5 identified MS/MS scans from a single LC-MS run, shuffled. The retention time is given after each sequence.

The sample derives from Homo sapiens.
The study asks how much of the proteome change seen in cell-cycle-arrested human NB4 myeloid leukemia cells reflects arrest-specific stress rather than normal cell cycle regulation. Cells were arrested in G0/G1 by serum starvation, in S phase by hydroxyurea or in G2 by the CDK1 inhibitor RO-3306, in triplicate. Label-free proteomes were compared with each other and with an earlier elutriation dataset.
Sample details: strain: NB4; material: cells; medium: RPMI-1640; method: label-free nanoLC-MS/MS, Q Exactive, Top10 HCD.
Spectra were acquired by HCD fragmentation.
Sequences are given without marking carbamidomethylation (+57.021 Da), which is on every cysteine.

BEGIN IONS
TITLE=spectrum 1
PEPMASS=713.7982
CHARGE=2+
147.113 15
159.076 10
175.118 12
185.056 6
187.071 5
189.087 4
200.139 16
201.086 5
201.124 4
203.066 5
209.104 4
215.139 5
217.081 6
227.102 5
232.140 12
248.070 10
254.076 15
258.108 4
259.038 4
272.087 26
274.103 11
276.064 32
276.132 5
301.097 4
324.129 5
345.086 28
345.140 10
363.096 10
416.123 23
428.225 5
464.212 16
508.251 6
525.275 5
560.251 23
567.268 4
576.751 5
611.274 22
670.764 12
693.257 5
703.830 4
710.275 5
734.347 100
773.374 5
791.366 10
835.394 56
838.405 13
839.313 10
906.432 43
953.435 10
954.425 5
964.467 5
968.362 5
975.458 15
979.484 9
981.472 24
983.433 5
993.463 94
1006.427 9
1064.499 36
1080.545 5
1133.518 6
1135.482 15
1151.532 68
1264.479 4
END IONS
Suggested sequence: DCSASATPEFEGR
Conf.: very strong, 99%
Ions assigned: 734.347 y_6; 993.463 y_9; 1151.532 y_11; 835.394 y_7; 906.432 y_8; 1064.499 y_10; 276.064 b_2; 345.086 b_3-18; 416.123 b_4-18; 975.458 y_9-18; 175.118 y_1; 232.140 y_2; 159.076 internal SA; 248.070 a_2; 363.096 b_3; 1133.518 y_11-18; 508.251 y_4; 693.257 b_7; 227.102 internal PE; 187.071 internal EG; 567.268 y_11-18^2
Recorded at 47.5 min

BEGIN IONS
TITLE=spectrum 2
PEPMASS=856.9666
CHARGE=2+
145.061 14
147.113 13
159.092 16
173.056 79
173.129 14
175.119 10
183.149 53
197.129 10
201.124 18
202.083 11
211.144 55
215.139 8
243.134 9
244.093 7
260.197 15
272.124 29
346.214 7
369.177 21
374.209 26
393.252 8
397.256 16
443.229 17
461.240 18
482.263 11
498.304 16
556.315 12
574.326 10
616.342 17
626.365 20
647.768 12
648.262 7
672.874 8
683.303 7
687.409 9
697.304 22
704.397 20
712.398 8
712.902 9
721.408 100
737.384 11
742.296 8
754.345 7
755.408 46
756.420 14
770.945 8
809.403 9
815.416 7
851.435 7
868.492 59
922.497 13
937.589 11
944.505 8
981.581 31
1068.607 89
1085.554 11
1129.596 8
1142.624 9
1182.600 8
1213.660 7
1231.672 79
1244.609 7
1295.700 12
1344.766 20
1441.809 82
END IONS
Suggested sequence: [Carbamyl]-EVPLYSLLEQTHLK
Conf.: very strong, 99%
Ions assigned: 721.408 y_12^2; 1068.607 y_9; 1441.809 y_12; 173.056 b_1; 1231.672 y_10; 868.492 y_7; 211.144 internal PL; 183.149 internal PL-28; 755.408 y_6; 981.581 y_8; 272.124 b_2; 374.209 internal PLY; 369.177 b_3; 626.365 y_5; 1344.766 y_11; 201.124 internal SL; 461.240 internal PLYS; 616.342 y_10^2; 498.304 y_4; 397.256 y_3; 260.197 y_2; 145.061 a_1; 173.129 internal SL-28; 147.113 y_1; 482.263 b_4; 574.326 internal PLYSL; 197.129 internal VP; 243.134 internal LE; 687.409 internal PLYSLL; 712.902 y_12-17^2; 770.945 y_13^2; 215.139 internal LE-28; 712.398 y_12-18^2; 1213.660 y_10-18
Recorded at 103.5 min

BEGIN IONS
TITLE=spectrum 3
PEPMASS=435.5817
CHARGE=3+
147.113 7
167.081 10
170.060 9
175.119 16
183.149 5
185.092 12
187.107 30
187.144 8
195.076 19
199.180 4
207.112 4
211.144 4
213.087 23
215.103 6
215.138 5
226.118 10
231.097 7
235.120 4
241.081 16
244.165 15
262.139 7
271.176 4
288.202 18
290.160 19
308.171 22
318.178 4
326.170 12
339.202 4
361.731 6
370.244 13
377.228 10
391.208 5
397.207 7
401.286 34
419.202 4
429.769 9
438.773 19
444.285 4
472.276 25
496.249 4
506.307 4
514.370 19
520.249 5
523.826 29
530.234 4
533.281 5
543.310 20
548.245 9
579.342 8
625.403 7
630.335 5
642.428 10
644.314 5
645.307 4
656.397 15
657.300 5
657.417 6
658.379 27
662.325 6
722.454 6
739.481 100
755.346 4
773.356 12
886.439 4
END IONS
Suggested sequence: EEGLHPQIIIR
Conf.: very strong, 99%
Ions assigned: 739.481 y_6; 401.286 y_3; 523.826 y_9^2; 308.171 internal GLH; 438.773 y_7^2; 514.370 y_4; 288.202 y_2; 175.119 y_1; 241.081 b_2-18; 370.244 y_6^2; 773.356 b_7-18; 642.428 y_5; 226.118 internal PQ; 548.245 b_5-18; 579.342 y_10-18^2; 231.097 a_2; 625.403 y_5-17; 722.454 y_6-17; 361.731 y_6-17^2; 235.120 internal HP; 339.202 internal PQI; 271.176 y_2-17; 886.439 b_8-18
Recorded at 56.8 min

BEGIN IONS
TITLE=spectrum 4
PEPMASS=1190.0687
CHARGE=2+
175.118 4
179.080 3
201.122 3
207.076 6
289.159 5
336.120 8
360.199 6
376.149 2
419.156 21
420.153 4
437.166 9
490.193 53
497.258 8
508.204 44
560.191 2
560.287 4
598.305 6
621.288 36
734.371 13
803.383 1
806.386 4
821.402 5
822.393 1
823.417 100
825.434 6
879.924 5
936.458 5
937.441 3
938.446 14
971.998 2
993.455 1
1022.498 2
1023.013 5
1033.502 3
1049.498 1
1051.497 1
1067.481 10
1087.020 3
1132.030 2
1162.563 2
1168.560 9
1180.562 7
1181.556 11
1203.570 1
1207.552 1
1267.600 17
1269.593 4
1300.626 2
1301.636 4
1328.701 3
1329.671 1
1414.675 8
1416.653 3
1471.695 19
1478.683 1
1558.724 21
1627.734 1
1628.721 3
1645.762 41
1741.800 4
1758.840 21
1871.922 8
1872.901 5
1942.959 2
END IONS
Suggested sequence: [Carbamyl]-YETALLSSGFSLEDPQTHANR
Conf.: very strong, 99%
Ions assigned: 823.417 y_7; 490.193 b_4-18; 508.204 b_4; 1645.762 y_15; 621.288 b_5; 419.156 b_3-18; 1758.840 y_16; 1558.724 y_14; 1471.695 y_13; 1267.600 y_11; 938.446 y_8; 734.371 b_6; 1181.556 precursor-17^2; 1067.481 y_9; 437.166 b_3; 336.120 b_2; 497.258 y_4; 1414.675 y_12; 1871.922 y_17; 1180.562 y_10; 360.199 y_3; 207.076 b_1; 598.305 y_5; 936.458 y_17^2; 879.924 y_16^2; 821.402 b_7; 289.159 y_2; 1741.800 y_16-17; 806.386 y_7-17; 175.118 y_1; 1628.721 y_15-17; 1087.020 y_20^2; 179.080 a_1; 201.122 internal LS; 1942.959 y_18; 1022.498 y_19^2; 1162.563 y_10-18; 1627.734 y_15-18
Recorded at 96.0 min

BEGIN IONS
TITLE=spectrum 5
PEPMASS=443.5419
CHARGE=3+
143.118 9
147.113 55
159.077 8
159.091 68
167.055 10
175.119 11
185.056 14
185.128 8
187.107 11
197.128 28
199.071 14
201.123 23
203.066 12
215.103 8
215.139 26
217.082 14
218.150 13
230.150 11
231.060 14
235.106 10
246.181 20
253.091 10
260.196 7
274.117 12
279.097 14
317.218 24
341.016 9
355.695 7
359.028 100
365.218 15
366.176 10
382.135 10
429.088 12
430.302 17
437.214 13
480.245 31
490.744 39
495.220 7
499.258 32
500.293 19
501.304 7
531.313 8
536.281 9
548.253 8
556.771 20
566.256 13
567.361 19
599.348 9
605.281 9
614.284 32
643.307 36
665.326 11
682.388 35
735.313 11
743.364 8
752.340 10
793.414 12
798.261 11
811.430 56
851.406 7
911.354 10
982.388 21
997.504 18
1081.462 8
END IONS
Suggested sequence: TN[Deamidated]DWEDHLAVK
Conf.: very strong, 99%
Ions assigned: 159.091 imm W; 811.430 y_7; 147.113 y_1; 490.744 y_8-17^2; 682.388 y_6; 499.258 y_8^2; 614.284 y_10^2; 317.218 y_3; 556.771 y_9^2; 246.181 y_2; 567.361 y_5; 997.504 y_8; 430.302 y_4; 217.082 b_2; 199.071 b_2-18; 231.060 internal N[Deamidated]D; 437.214 internal DHLA; 203.066 internal N[Deamidated]D-28; 793.414 y_7-18; 382.135 internal EDH; 366.176 internal DHL; 253.091 internal DH; 605.281 y_10-18^2; 548.253 y_9-17^2; 185.128 internal LA; 495.220 internal EDHL
Recorded at 57.9 min